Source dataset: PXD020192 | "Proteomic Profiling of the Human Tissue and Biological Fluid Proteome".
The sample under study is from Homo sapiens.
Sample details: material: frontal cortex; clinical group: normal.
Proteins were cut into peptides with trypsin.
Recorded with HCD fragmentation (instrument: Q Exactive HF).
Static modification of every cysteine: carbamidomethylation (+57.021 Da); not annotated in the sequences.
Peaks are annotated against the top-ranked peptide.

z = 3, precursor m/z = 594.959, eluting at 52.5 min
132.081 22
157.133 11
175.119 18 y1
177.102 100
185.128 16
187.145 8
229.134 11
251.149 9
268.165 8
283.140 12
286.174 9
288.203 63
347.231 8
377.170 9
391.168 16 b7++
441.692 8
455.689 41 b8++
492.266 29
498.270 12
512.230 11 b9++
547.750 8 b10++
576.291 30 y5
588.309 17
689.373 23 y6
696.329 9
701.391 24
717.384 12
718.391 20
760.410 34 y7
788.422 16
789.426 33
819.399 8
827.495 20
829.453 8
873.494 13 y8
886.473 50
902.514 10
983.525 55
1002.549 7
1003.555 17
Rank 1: M(ox)T(-h2o)VHEGQELALGCLAR
Match confidence: doubtful
Other possibilities: M(ox)TVHE(-h2o)GQELALGCLAR (doubtful)
The site of the modification is ambiguous.
Measured neutral mass: 1781.855 Da